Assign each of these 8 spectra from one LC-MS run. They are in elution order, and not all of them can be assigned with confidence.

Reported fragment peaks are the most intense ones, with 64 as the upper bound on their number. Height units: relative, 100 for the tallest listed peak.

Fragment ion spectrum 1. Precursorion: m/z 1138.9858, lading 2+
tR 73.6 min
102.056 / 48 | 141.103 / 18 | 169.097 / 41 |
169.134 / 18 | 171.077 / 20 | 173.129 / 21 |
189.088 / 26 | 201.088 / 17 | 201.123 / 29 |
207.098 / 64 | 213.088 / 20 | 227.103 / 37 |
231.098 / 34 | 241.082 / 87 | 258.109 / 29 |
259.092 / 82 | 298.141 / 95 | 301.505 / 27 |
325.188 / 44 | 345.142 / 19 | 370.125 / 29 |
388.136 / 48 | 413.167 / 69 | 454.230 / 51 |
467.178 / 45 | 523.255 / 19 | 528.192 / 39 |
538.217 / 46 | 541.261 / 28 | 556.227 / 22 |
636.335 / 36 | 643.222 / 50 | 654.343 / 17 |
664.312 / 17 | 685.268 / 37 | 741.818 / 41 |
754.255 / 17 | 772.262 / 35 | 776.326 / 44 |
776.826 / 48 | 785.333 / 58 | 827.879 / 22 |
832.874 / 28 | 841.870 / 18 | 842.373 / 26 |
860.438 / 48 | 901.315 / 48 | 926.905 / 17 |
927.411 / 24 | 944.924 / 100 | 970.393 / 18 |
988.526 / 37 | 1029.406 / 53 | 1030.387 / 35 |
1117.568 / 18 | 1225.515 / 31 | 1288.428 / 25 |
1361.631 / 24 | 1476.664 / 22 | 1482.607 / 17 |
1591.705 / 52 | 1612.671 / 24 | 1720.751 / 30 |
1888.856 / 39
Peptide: EEEPAEDDDEEKPVQESIST at M+1
Estimated confidence: confident
Formula: C92H142N22O45
Intensity explained: 70%
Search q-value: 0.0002
From protein: Mitochondrial ribosomal protein L1 (MRPL1, A0A8V0XS57)
Identified fragments:
mz,ion
944.924,y17 2+
298.141,internal-EPA
241.082,b2-H2O
259.092,b2
413.167,internal-PAED
207.098,y2
1591.705,y14
454.230,internal-PVQE
643.222,internal-PAEDDD
388.136,b3
102.056,a1
860.438,y8
538.217,b5-H2O
467.178,b4-H2O
325.188,internal-PVQ
169.097,internal-PA
528.192,internal-PAEDD
1888.856,y17
685.268,b6
227.103,internal-EP
988.526,y9
231.098,a2
1720.751,y15
201.123,internal-SI
370.125,b3-H2O
258.109,internal-QE
541.261,internal-PVQES
189.088,y2-H2O
1288.428,b11
1612.671,b14
1361.631,y12
1476.664,y13
556.227,b5
173.129,internal-SI-CO
345.142,internal-QES
141.103,internal-PA-CO
1117.568,y10
970.393,b17-NH3 2+
664.312,y6
654.343,internal-PVQESI
201.088,internal-AE

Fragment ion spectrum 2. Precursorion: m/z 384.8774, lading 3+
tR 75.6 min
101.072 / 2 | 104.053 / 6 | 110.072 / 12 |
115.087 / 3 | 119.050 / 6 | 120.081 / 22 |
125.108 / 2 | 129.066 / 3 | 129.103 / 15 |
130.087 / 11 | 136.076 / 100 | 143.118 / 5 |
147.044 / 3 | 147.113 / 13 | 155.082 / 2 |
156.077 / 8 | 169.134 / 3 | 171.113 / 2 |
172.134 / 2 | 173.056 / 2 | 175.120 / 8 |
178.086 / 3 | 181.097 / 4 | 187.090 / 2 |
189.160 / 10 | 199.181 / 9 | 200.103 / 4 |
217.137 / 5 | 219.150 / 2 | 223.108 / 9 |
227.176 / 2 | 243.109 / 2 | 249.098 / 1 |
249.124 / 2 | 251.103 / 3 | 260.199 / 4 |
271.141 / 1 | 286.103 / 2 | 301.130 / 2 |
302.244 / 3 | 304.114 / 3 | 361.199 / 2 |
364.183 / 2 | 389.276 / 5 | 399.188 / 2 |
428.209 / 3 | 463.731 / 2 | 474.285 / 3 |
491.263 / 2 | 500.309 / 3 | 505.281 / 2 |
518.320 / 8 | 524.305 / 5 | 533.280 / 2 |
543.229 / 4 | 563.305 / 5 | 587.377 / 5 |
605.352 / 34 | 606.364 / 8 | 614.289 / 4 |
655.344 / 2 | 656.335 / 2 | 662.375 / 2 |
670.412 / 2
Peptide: LLAGAAIHYSH
Estimated confidence: tentative
Identified fragments:
mz,ion
136.076,Imm-Y
110.072,Imm-H
199.181,a2
156.077,y1
543.229,y4
200.103,internal-AGA
428.209,y8 2+
227.176,b2
463.731,y9 2+
364.183,y6 2+
243.109,y2
271.141,internal-AGAA

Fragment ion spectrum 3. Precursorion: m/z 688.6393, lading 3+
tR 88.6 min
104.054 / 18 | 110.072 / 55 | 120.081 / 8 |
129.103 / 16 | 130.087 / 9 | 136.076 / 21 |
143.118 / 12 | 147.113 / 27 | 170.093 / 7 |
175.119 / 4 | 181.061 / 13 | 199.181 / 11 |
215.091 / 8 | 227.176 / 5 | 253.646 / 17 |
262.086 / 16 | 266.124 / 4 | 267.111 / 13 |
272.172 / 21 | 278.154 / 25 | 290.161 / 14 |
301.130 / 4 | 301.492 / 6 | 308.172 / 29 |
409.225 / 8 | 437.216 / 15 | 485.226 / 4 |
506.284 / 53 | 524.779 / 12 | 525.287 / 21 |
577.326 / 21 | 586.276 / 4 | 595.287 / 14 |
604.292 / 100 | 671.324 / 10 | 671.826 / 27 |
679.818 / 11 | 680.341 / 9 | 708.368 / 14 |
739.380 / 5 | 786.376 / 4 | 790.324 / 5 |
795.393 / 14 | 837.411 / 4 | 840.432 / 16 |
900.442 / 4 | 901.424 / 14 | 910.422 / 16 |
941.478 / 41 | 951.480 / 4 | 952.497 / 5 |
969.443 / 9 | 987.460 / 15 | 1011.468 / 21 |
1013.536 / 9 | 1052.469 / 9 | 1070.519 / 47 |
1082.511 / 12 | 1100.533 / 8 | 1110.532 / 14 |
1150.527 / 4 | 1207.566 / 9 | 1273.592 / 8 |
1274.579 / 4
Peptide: NM(ox)EVYHYVTDSMAPHPR at M+1
Estimated confidence: fairly confident
Formula: C89H131N25O28S2
Intensity explained: 34%
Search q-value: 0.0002
From protein: StAR related lipid transfer domain containing 8 (STARD8, A0A8V0YTT1)
Identified fragments:
mz,ion
110.072,Imm-H
506.284,y4
1011.468,y9
272.172,y2
577.326,y5
136.076,Imm-Y
104.054,Imm-M
253.646,y4 2+
262.086,b2
910.422,y8
708.368,y6
795.393,y7
1110.532,y10
901.424,y15 2+
409.225,y3
1273.592,y11
790.324,b6
175.119,y1

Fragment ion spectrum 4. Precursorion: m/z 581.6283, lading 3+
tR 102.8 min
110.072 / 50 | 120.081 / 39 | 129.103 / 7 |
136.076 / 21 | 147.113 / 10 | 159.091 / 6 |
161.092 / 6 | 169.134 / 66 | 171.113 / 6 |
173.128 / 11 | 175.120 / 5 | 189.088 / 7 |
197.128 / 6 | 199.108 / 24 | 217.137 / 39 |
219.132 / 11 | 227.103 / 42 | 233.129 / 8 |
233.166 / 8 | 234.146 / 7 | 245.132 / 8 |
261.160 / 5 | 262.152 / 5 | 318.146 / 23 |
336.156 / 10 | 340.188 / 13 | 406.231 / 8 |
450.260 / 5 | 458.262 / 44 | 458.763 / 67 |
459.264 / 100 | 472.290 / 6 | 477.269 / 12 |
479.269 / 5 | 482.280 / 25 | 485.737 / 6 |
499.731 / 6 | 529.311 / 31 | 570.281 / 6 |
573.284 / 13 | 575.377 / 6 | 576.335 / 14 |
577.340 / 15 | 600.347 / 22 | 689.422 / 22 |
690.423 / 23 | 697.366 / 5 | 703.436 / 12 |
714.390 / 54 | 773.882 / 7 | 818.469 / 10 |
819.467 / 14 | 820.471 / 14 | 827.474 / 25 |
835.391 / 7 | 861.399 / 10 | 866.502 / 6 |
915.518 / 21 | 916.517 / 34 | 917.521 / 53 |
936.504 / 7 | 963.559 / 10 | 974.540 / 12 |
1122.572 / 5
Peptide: PVADTHWSSLNLTSSK
Estimated confidence: doubtful
Identified fragments:
mz,ion
169.134,a2
110.072,Imm-H
147.113,y1
936.504,y9
234.146,y2
773.882,y14 2+
129.103,y1-H2O
159.091,Imm-W
161.092,y3 2+
197.128,b2
1122.572,y10

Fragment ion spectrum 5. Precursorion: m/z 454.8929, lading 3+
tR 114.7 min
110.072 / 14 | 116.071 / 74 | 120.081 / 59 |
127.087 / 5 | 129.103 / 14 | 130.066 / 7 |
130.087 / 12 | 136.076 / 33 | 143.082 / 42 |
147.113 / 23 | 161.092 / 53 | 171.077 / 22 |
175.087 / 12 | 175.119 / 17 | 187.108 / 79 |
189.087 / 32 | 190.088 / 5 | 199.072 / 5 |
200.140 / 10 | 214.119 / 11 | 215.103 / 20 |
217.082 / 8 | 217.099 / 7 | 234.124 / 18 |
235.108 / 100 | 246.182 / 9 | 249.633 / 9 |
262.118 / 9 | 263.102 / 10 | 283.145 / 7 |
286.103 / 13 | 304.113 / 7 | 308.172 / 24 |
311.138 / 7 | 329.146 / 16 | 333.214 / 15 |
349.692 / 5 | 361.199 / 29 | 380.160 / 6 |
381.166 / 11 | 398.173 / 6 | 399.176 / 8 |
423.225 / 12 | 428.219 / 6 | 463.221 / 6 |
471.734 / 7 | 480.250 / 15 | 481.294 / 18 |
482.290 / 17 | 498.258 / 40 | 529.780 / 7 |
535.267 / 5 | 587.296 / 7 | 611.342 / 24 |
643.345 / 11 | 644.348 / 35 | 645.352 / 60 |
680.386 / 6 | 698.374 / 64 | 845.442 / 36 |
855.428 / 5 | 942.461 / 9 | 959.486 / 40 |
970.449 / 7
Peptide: STDVNFSLHWR at M+1
Estimated confidence: confident
Formula: C61H88N18O18
Intensity explained: 42%
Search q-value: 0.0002
From protein: Histone PARylation factor 1 (HPF1, A0A8V0Y6A5)
Identified fragments:
mz,ion
698.374,y5
120.081,Imm-F
161.092,a2
498.258,y3
959.486,y7
845.442,y6
189.087,b2
361.199,y2
611.342,y4
171.077,b2-H2O
175.119,y1
329.146,internal-DVN
480.250,y7 2+
110.072,Imm-H
286.103,b3-H2O
423.225,y6 2+
942.461,y7-NH3
249.633,y3 2+
529.780,y8 2+
304.113,b3
587.296,y9 2+
471.734,y7-NH3 2+
190.088,b2 iso1
349.692,y5 2+

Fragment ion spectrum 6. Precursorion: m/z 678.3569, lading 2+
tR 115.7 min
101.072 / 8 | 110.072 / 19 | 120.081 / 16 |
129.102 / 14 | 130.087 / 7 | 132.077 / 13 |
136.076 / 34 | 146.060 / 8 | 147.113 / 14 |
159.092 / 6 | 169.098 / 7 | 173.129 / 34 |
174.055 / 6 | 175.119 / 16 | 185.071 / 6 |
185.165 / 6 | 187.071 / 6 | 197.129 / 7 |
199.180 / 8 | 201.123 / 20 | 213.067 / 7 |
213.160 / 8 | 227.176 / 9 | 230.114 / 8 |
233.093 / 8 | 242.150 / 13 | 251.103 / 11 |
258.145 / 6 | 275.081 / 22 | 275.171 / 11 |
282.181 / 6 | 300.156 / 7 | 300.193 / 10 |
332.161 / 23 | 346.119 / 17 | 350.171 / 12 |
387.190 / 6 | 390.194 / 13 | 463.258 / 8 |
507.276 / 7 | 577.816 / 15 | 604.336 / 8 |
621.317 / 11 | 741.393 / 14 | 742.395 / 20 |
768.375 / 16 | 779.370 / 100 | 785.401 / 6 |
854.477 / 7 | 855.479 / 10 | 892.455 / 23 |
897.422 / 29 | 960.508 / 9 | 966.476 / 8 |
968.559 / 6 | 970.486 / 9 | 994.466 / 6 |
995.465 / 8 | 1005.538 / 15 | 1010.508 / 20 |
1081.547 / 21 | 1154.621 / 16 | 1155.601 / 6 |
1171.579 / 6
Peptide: TLFM(ox)MKELAGAK
Estimated confidence: doubtful
Not ruled out: TLFMM(ox)KELAGAK, doubtful
Too few site-determining ions to place the modification firmly.
Identified fragments (first sequence):
mz,ion
897.422,b7
1081.547,b9
1010.508,b8
201.123,y2-NH3
120.081,Imm-F
768.375,b6
147.113,y1
129.102,y1-H2O
275.171,y3
197.129,b2-H2O
130.087,y1-NH3
258.145,y3-NH3

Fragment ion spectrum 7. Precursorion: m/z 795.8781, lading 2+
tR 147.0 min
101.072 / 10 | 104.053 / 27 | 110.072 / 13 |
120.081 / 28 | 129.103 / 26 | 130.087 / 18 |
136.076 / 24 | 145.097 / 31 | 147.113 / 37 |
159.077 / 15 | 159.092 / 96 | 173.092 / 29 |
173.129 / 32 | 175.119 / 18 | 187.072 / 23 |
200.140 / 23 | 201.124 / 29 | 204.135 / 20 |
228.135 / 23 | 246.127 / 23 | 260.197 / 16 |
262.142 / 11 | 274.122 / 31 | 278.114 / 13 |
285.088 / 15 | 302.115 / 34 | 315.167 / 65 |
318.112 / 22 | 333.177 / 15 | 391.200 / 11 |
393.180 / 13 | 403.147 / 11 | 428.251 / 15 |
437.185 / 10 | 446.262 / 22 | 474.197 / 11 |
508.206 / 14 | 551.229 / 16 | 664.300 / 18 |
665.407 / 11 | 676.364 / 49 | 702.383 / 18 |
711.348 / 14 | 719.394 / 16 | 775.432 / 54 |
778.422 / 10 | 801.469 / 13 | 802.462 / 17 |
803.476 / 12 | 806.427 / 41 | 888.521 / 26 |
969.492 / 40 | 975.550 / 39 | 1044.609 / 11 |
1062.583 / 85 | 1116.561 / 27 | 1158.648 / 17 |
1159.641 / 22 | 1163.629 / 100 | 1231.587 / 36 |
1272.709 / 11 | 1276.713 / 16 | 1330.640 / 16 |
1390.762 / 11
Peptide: TAWDFYSSSVLEGK at M+1
Estimated confidence: confident
Formula: C73H104N16O24
Intensity explained: 37%
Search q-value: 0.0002
From protein: BCL6 corepressor like 1 (BCORL1, A0A8V0YX52)
Identified fragments:
mz,ion
159.092,Imm-W
315.167,y3-H2O
806.427,y8
969.492,y9
147.113,y1
1231.587,y11
145.097,a2
173.092,b2
120.081,Imm-F
1116.561,y10
129.103,y1-H2O
136.076,Imm-Y
446.262,y4
204.135,y2
130.087,y1-NH3
719.394,y7
333.177,y3
428.251,y4-H2O
474.197,b4

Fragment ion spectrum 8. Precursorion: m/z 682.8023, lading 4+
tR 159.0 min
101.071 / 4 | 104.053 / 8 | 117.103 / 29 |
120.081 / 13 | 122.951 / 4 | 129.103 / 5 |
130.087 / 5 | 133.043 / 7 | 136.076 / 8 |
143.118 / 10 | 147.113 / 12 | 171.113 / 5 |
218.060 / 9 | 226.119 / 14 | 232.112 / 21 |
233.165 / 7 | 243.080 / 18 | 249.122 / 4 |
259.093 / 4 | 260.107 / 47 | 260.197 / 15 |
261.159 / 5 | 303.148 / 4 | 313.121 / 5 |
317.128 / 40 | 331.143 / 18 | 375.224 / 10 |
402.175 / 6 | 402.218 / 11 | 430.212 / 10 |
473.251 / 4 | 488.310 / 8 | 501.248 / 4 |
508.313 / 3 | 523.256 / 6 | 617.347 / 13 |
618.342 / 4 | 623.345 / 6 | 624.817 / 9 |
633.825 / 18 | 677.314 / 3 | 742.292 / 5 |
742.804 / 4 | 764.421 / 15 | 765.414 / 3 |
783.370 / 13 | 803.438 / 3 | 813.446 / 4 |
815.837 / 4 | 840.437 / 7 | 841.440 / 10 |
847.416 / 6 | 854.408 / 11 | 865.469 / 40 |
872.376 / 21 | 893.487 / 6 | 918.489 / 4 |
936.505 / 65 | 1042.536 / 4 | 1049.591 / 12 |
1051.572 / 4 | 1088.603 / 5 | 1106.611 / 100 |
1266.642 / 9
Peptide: LFEFMH(cam)ETHDGVQDMAC(cam)DTFIK
Estimated confidence: doubtful
Not ruled out: LFEFMHETH(cam)DGVQDMAC(cam)DTFIK, doubtful
Too few site-determining ions to place the modification firmly.
Identified fragments (first sequence):
mz,ion
872.376,b14 2+
260.197,y2
120.081,Imm-F
783.370,y6
147.113,y1
854.408,y7
104.053,Imm-M
133.043,Imm-C(cam)
233.165,a2
623.345,y5
129.103,y1-H2O
261.159,b2
130.087,y1-NH3
101.071,Imm-Q
508.313,y4

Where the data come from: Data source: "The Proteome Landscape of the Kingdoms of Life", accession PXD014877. Sample details: organism: Gallus gallus; fraction: high-pH fraction 7. The peptides come from proteins digested with trypsin. Run on Q Exactive, fragmented with HCD.